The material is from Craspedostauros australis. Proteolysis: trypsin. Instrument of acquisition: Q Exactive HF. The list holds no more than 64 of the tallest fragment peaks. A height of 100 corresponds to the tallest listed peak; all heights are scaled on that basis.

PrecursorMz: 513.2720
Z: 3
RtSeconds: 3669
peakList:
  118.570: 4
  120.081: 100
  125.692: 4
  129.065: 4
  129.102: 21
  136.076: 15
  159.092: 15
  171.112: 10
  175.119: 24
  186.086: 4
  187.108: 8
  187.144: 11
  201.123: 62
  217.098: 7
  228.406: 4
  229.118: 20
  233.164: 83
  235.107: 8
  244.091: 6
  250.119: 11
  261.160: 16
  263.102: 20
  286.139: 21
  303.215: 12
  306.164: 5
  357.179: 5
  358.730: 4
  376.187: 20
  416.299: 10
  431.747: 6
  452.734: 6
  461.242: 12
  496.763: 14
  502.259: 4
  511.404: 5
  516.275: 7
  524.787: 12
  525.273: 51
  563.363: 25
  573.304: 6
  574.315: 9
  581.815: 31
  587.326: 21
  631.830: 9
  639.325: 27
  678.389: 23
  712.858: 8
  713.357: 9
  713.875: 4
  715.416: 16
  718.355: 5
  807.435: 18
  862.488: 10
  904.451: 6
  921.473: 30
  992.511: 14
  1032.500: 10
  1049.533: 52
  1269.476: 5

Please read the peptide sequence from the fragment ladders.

Given a precursor m/z of 513.2720 and a charge of 3+, the neutral mass equals 1536.794 Da.

From the C-terminus, the y series, with water plus one proton (19.018) as its origin:
y1 175.119: +156.101 = R
y2 303.215: +128.096 = K
y3 416.299: +113.084 = L/I
y4 563.363: +147.064 = F
y5 678.389: +115.026 = D
y6 807.435: +129.046 = E
y7 921.473: +114.038 = N
y8 992.511: +71.038 = A
y9 1049.533: +57.022 = G
How far from the last y ion to MH+? 488.27 = a stretch of undetermined residues

Reading the b ions from the N-terminus, with a proton (1.007) as the start:
b2 261.160: +260.153 = a mass that would fit F + L/I
b3 376.187: +115.027 = D

Joining the ladders at b 376.187 and y 1049.533: 113.09 = L/I

From these steps alone: <260.153>DLGANEDFLKR. L = Leu or Ile.

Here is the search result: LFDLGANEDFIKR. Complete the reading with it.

- LF: calculated 260.152, observed 260.153
The peptide's calculated mass is 1536.794 Da.

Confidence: almost certain, 99%
Peak assignments: 120.081 is Imm-F, 129.065 is internal GA, 171.112 is internal LG, 175.119 is y1, 186.086 is internal AN, 201.123 is internal DL-CO, 229.118 is internal DL, 233.164 is a2, 235.107 is internal FD-CO, 244.091 is internal NE, 261.160 is b2, 263.102 is internal FD, 286.139 is internal DLG, 303.215 is y2, 357.179 is internal DLGA, 376.187 is b3, 416.299 is y3, 452.734 is y7-NH3++, 461.242 is y7++, 496.763 is y8++, 516.275 is y9-H2O++, 525.273 is y9++, 563.363 is y4, 573.304 is y10-NH3++, 581.815 is y10++, 639.325 is y11++, 678.389 is y5, 712.858 is y12++, 713.357 is b7-H2O, 807.435 is y6, 904.451 is y7-NH3, 921.473 is y7, 992.511 is y8, 1032.500 is y9-NH3, 1049.533 is y9